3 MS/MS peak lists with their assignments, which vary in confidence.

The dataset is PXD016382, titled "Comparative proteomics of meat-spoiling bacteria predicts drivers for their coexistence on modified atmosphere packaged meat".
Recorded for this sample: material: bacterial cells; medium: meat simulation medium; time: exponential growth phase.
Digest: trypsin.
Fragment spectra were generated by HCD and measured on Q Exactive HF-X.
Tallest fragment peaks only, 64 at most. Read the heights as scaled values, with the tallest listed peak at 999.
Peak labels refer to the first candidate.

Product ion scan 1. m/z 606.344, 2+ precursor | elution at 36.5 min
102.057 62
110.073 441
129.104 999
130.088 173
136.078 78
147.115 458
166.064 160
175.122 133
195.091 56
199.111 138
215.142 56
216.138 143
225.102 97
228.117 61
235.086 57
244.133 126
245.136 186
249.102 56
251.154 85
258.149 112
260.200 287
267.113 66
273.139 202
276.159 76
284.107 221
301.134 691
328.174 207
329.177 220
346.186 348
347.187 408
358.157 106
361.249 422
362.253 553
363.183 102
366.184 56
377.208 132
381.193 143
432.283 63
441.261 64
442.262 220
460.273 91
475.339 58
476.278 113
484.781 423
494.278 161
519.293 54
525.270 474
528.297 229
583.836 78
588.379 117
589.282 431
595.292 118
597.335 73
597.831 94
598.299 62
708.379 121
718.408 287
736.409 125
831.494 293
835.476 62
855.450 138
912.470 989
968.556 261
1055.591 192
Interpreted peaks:
mz,ion
147.12,y1 +K
276.16,y2 +E
377.21,y3 +T
476.28,y4 +V
718.41,y6 +IE
831.49,y7 +L
968.56,y8 +H
484.78,y8++
1055.59,y9 +S
528.30,y9++
244.13,b2 +[+57.0215]-VS
381.19,b3 +H
494.28,b4 +L
736.41,b6 +IE
835.48,b7 +V
130.09,y1-NH3
258.15,y2-H2O
519.29,y9-H2O++
363.18,b3-H2O
129.10,a1
216.14,a2
597.34,precursor-H2O++
597.83,precursor-NH3++
102.06,imm E
110.07,imm H
Peptide matches: {"[+57.0215]-VSHLIEVTEK": "80%"}

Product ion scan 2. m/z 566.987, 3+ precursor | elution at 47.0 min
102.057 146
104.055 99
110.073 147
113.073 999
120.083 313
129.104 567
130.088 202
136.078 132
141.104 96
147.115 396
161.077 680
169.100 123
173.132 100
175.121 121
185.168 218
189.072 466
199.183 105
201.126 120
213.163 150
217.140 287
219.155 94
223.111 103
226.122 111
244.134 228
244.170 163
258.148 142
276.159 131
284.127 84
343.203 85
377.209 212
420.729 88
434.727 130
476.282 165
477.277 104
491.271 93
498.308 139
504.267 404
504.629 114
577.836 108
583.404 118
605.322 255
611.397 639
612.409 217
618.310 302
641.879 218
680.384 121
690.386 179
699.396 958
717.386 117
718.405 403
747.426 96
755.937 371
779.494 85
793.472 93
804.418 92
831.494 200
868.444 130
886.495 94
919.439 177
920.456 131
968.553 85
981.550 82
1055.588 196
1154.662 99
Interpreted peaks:
mz,ion
147.12,y1 +K
276.16,y2 +E
377.21,y3 +T
476.28,y4 +V
605.32,y5 +E
718.41,y6 +I
831.49,y7 +L
968.55,y8 +H
1055.59,y9 +S
1154.66,y10 +V
577.84,y10++
641.88,y11++ +K
699.40,y12++ +N[+0.9840]
755.94,y13++ +I
189.07,b2 +GM
868.44,b8
434.73,b8++
491.27,b9++ +L
129.10,y1-H2O
130.09,y1-NH3
258.15,y2-H2O
690.39,y12-H2O++
747.43,y13-NH3++
161.08,a2
173.13,VT-CO internal
201.13,VT internal
244.13,N[+0.9840]K internal
343.20,N[+0.9840]KV internal
102.06,imm E
104.06,imm M
110.07,imm H
Peptide matches: {"GMIN[+0.9840]KVSHLIEVTEK": "90%"}

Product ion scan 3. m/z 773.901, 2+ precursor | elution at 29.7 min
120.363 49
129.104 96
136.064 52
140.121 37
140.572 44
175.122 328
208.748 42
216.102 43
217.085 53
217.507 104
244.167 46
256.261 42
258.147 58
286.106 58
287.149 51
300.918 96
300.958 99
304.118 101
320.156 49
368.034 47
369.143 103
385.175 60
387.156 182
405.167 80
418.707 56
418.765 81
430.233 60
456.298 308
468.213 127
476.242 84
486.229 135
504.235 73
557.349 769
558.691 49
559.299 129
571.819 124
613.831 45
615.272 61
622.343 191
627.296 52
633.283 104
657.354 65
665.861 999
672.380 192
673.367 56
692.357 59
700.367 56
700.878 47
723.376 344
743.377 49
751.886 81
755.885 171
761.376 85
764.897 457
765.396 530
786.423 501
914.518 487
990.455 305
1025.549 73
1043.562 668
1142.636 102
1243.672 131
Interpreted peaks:
mz,ion
175.12,y1 +R
456.30,y4 +PAI
557.35,y5 +T
672.38,y6 +D
786.42,y7 +N
914.52,y8 +K
1043.56,y9 +E
1142.64,y10 +V
571.82,y10++
1243.67,y11 +T
622.34,y11++
665.86,y12++ +S
723.38,y13++ +N[+0.9840]
217.09,b2 +TN[+0.9840]
304.12,b3 +S
405.17,b4 +T
504.24,b5 +V
633.28,b6 +E
761.38,b7 +K
990.46,b9 +ND
1025.55,y9-H2O
613.83,y11-NH3++
657.35,y12-NH3++
286.11,b3-H2O
387.16,b4-H2O
486.23,b5-H2O
615.27,b6-H2O
743.38,b7-H2O
476.24,a5
764.90,precursor-H2O++
765.40,precursor-NH3++
258.15,EK internal
385.18,DTPA internal
Peptide matches: {"TN[+0.9840]STVEKNDTPAIR": "99%"}